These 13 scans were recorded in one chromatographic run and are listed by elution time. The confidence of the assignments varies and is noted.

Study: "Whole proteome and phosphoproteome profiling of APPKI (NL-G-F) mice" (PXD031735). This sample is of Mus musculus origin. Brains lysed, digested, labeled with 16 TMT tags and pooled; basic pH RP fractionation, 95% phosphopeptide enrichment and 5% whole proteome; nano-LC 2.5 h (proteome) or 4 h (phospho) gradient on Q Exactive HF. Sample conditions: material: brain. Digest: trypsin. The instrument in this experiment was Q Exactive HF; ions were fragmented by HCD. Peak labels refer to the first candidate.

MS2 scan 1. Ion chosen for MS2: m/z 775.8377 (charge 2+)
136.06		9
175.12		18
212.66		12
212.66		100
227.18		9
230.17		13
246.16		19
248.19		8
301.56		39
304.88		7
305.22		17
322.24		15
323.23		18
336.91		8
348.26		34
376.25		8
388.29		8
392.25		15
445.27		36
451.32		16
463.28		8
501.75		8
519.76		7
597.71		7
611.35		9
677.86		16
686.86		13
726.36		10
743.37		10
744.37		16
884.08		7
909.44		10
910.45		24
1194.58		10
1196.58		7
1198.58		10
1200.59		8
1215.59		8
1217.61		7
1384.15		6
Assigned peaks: no assignments
Match: unassigned

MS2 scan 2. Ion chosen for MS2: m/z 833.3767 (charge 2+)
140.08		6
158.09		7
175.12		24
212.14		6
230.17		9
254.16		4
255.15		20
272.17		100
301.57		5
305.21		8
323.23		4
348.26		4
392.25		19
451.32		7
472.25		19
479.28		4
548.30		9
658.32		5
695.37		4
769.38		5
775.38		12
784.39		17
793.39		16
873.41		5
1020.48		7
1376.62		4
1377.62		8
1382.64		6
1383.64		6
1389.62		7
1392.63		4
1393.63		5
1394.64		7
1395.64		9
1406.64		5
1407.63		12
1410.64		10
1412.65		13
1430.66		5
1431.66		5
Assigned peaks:
175.12,y1
272.17,y2
472.25,y4
658.32,y6
873.41,y8
1020.48,y9
392.25,b1
479.28,b2
158.09,y1-NH3
254.16,y2-H2O
255.15,y2-NH3
548.30,b3-H3PO4
695.37,b4-H3PO4
784.39,parent-H3PO4++
305.21,tag ion
Match: (+304.21)-SSS(+79.97)FSQGEAEPR
Certainty: probable, 90%
Close rivals: (+304.21)-SS(+79.97)SFSQGEAEPR [unlikely, 10%]
Modified residues: a TMTpro tag on the N-terminus and phosphorylation on S3; Bond coverage: 8 of 11; Protein match: Striated muscle-specific serine/threonine-protein kinase (Speg, Q62407)

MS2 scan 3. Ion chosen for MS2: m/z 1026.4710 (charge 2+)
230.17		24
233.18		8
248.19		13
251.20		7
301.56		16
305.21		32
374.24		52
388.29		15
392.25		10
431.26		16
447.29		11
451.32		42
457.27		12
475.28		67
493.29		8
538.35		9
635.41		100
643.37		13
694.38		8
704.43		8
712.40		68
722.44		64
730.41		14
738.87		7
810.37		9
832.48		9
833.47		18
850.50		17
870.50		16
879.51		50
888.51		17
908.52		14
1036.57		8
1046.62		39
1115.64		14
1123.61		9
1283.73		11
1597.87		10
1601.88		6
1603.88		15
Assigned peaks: no assignments
Match: no reliable match

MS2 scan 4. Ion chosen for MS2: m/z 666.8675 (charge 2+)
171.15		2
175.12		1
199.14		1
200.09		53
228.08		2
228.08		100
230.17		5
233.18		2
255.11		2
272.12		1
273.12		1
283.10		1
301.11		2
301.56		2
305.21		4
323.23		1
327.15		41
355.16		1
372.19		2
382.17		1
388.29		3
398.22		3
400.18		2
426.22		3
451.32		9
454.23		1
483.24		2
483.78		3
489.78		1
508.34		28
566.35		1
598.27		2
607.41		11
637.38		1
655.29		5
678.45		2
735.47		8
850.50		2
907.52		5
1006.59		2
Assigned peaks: no assignments
Match: no peptide assigned

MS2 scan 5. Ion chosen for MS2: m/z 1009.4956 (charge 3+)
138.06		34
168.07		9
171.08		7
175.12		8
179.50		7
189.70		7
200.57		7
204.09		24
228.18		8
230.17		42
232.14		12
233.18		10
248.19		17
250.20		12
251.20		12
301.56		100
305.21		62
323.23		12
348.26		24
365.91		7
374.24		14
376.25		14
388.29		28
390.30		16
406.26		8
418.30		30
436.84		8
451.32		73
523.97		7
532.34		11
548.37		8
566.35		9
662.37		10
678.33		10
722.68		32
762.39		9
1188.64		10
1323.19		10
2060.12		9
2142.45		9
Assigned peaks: no assignments
Match: none found

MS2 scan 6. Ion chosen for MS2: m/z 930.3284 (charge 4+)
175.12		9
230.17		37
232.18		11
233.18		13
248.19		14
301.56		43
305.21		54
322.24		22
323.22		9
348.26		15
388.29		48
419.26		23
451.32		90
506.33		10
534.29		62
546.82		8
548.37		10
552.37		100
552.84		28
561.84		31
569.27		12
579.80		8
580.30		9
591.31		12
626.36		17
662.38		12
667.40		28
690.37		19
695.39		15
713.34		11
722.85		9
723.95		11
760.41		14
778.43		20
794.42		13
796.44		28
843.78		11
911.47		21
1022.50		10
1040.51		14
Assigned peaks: no assignments
Match: not identified

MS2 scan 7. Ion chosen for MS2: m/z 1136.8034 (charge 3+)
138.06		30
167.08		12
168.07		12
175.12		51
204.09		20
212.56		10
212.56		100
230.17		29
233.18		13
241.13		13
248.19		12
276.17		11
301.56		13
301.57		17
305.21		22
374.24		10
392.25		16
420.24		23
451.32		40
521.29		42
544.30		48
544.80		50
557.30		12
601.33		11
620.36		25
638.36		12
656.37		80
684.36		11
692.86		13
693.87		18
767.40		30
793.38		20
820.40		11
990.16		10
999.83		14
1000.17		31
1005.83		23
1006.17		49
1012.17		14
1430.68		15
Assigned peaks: no assignments
Match: none found

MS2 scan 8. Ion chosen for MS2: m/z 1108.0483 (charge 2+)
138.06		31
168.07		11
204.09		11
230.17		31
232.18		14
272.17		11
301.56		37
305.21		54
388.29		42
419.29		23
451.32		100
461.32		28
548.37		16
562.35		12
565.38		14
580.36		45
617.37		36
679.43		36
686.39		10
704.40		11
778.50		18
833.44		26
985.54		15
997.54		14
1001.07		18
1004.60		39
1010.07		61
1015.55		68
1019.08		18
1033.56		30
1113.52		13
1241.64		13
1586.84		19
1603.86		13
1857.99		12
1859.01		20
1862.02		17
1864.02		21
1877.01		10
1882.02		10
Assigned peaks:
451.32,y1
580.36,y2
679.43,y3
778.50,y4
1004.60,y6
461.32,b1
562.35,y2-H2O
617.37,b3-H3PO4
704.40,b4-H3PO4
833.44,b5-H3PO4
1113.52,b7-H3PO4
305.21,tag ion
Match: (+304.21)-RSS(+79.97)SELS(+79.97)PEVVEK(+304.21)
Certainty: possible, 50%
Close rivals: (+304.21)-RSSS(+79.97)ELS(+79.97)PEVVEK(+304.21) [unlikely, 25%]; (+304.21)-RS(+79.97)SSELS(+79.97)PEVVEK(+304.21) [unlikely, 20%]
Protein match: Serine/arginine repetitive matrix protein 2 (Srrm2, Q8BTI8)

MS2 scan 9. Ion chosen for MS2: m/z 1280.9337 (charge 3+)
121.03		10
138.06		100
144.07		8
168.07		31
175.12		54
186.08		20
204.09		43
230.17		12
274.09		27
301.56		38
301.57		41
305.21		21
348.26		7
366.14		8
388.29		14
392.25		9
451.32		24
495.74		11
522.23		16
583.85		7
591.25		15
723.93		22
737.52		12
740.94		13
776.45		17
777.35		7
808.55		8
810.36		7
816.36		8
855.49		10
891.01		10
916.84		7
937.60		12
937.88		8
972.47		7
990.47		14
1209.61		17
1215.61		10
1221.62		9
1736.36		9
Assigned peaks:
175.12,y1
916.84,y16++
737.52,b1
808.55,b2
937.60,b3
583.85,b6++
740.94,b9++
776.45,b10++
855.49,b12++
891.01,b13++
522.23,y4-H3PO4
305.21,tag ion
Match: (+304.21)-K(+304.21)AEGATLSNATGAVESTSQAGDRGSVS(+79.97)S(+79.97)YDR
Certainty: unlikely, 25%
Close rivals: (+304.21)-K(+304.21)AEGATLSNATGAVES(+79.97)TSQAGDRGSVSS(+79.97)YDR [unlikely, 15%]; (+304.21)-K(+304.21)AEGATLSNATGAVESTS(+79.97)QAGDRGSVSS(+79.97)YDR [unlikely, 15%]; (+304.21)-K(+304.21)AEGATLSNATGAVESTSQAGDRGS(+79.97)VSS(+79.97)YDR [unlikely, 15%]

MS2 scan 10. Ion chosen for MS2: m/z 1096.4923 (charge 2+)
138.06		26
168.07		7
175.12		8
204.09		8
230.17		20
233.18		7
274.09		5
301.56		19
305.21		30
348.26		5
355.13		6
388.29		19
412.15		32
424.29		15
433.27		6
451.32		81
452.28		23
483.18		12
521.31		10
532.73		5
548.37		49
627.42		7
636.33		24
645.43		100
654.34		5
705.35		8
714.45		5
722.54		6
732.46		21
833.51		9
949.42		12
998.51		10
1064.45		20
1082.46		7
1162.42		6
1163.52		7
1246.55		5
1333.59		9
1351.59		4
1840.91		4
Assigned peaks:
451.32,y1
548.37,y2
645.43,y3
732.46,y4
833.51,y5
452.28,b1
627.42,y3-H2O
714.45,y4-H2O
521.31,b2-H3PO4
636.33,b3-H3PO4
1162.42,b7-H3PO4
424.29,a1
305.21,tag ion
Match: (+304.21)-FS(+79.97)DS(+79.97)EDDVTSPPK(+304.21)
Certainty: probable, 85%
Close rivals: (+304.21)-FSDS(+79.97)EDDVT(+79.97)SPPK(+304.21) [unlikely, 5%]
Modified residues: a TMTpro tag on the N-terminus, phosphorylation on S2, phosphorylation on S4 and a TMTpro tag on K13; Bond coverage: 6 of 12; Protein match: RNA exonuclease 1 homolog (Rexo1, Q7TT28)

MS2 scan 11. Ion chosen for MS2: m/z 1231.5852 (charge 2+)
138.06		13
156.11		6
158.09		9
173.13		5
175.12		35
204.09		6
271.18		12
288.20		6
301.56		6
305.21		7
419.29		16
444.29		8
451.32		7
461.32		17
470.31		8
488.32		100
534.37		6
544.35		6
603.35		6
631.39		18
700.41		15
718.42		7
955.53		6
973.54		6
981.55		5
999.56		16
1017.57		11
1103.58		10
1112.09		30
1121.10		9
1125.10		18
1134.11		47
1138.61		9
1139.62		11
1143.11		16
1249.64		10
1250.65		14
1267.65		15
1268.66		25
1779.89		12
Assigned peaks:
175.12,y1
288.20,y2
488.32,y4
603.35,y5
1138.61,y10
1267.65,y11
461.32,b1
158.09,y1-NH3
271.18,y2-NH3
470.31,y4-H2O
1249.64,y11-H2O
544.35,b2-H2O
631.39,b3-H3PO4
534.37,a2
305.21,tag ion
1139.62,y10 iso1
1250.65,y11-H2O iso1
Match: (+304.21)-RTS(+79.97)S(+79.97)IADEGTYTLDSILR
Certainty: unlikely, 25%
Close rivals: (+304.21)-RT(+79.97)SS(+79.97)IADEGTYTLDSILR [unlikely, 10%]; (+304.21)-RTS(+79.97)SIADEGTYT(+79.97)LDSILR [unlikely, 10%]; (+304.21)-RTS(+79.97)SIADEGT(+79.97)YTLDSILR [unlikely, 10%]

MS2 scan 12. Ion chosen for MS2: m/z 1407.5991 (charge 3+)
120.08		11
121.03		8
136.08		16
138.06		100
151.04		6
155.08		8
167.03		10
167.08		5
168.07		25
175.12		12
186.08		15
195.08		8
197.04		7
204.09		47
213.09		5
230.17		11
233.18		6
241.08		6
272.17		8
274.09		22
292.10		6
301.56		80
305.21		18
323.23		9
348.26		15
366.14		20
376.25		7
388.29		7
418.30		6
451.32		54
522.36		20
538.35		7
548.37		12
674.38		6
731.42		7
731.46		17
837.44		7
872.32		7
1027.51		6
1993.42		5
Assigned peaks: no assignments
Match: not identified

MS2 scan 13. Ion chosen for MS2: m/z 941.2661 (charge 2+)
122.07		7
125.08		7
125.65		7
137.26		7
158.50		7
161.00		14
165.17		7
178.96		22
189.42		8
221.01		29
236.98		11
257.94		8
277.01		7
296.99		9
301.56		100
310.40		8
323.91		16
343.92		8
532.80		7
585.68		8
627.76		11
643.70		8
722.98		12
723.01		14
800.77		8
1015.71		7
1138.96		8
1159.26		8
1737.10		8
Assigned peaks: no assignments
Match: no reliable match